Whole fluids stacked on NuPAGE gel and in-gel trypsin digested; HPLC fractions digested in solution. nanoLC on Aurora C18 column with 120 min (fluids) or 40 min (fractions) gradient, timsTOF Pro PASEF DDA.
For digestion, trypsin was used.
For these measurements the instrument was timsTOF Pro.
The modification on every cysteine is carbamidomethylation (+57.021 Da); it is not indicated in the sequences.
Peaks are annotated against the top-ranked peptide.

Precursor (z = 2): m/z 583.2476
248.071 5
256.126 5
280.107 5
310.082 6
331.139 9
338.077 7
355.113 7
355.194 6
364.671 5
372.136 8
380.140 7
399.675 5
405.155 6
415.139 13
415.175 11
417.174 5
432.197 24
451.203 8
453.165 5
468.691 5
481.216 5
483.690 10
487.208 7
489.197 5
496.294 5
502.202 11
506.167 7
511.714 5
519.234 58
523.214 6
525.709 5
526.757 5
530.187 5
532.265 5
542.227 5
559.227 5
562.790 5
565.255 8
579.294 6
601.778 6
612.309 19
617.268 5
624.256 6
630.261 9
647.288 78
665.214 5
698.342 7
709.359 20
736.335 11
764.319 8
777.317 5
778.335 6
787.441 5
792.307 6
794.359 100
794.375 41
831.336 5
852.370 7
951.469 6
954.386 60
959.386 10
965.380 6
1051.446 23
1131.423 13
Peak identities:
432.197 y3 +PCR
519.234 y4 +S
647.288 y5 +Q
794.359 y6 +F
954.386 y7 +C
1051.446 y8 +P
372.136 b3 +NPC
831.336 b7
415.175 y3-NH3
502.202 y4-NH3
630.261 y5-NH3
468.691 y7-H2O^2
355.113 b3-NH3
405.155 PCF internal
Best match: NPCFQSPCR (99%)
Modified residues: only the fixed ones; Mass error: +0.2 ppm; Observed mass: 1164.481 Da